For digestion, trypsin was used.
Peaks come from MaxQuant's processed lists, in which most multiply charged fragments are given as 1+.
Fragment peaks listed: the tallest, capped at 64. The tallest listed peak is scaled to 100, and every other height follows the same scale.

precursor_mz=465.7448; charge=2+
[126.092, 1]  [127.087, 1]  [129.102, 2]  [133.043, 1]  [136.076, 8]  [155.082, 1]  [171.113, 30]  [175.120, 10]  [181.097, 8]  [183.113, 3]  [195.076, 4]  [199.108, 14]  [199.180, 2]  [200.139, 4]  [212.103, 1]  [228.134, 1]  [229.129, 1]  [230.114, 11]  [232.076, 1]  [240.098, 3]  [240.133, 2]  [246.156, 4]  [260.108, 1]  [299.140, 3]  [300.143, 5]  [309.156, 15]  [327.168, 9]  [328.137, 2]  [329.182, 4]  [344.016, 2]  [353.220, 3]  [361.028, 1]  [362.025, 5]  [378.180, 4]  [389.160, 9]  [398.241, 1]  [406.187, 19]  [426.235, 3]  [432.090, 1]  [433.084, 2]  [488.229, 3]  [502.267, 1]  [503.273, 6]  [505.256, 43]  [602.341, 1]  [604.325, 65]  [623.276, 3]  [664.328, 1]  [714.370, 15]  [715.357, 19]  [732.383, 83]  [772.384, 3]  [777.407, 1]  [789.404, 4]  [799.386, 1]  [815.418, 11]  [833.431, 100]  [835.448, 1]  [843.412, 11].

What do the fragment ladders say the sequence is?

Given a precursor m/z of 465.7448 and a charge of 2+, the neutral mass equals 929.475 Da.

We read the y series from the C-terminus, starting from water plus a proton (19.018):
y1 175.120: +156.102 = R
y2 246.156: +71.036 = A
y3 406.187: +160.031 = C(+57.02)
y4 505.256: +99.069 = V
y5 604.325: +99.069 = V
y6 732.383: +128.058 = Q
y7 833.431: +101.048 = T
Subtract the last y ion from the whole peptide (MH+): 97.05 = P

Beginning at a proton (1.007), read the b ions from the N-terminus:
b2 199.108: +198.101 = a gap that may be P + T (this step gives no order)
b3 327.168: +128.060 = Q
b4 426.235: +99.067 = V

Sequence matched: PTQVVC[+57.0215]AR (theoretical mass 929.475 Da).

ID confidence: firm
Matched peaks: y(1) (175.120), y(2) (246.156), y(3) (406.187), y(4) (505.256), y(5) (604.325), y(6) (732.383), y(7) (833.431), b(2) (199.108), b(3) (327.168), b(4) (426.235), y(2)-NH3 (229.129), y(3)-NH3 (389.160), y(4)-NH3 (488.229), y(6)-NH3 (715.357), y(7)-H2O (815.418), b(2)-H2O (181.097), b(3)-H2O (309.156), a(2) (171.113), a(4) (398.241), int QV-CO (200.139), int TQ-H2O (212.103), int QV (228.134), int TQ (230.114), int C[+57.0215]A (232.076), int VC[+57.0215] (260.108), int TQV (329.182), immonium C(cam) (133.043)